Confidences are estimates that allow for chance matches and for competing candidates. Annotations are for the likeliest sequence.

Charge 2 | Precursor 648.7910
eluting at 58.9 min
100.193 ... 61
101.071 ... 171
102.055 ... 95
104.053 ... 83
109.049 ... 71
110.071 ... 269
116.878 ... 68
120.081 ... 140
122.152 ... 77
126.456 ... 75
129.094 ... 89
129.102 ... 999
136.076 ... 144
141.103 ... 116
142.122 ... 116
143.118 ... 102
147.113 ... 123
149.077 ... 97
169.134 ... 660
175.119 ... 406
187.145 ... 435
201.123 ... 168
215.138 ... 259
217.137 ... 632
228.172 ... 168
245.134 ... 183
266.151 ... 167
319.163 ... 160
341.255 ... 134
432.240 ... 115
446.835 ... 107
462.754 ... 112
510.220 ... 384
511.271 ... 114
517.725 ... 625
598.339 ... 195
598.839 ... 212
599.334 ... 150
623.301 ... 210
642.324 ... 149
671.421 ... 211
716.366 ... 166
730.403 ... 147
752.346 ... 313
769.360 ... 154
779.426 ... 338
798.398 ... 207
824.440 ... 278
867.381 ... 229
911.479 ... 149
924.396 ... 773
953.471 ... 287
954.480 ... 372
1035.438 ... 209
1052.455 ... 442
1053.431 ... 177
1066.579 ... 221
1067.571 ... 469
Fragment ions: {"175.119": "y1", "510.220": "y3", "623.301": "y4", "752.346": "y5", "867.381": "y6", "924.396": "y7", "1052.455": "y8", "245.134": "b2", "1035.438": "y8-NH3", "517.725": "y8-H2O 2+", "769.360": "b7-H2O", "217.137": "a2", "101.071": "imm(Q)", "102.055": "imm(E)", "104.053": "imm(M)"}
ID: LMQGDEIC(cys)LR (confidence 90%)
Modifications: cysteinylation on C8
Formula: C51H89N15O18S3
Matched intensity: 36%
Cleavages seen: 7 of 9
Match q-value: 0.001
Protein match: Regulator of nonsense transcripts 1 (UPF1, Q92900)
Organism: Homo sapiens
Order taken from the database: L1-M2, C8-L9

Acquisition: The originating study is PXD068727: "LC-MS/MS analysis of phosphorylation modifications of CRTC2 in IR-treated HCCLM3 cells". The material is from Homo sapiens. Sample details: strain: HCCLM3; material: cells; treatment: ionizing irradiation; extract: CRTC2 pull-down, tryptic digest. Protein cleavage by trypsin. The mass spectrometer used was Orbitrap Eclipse, with HCD as the fragmentation method.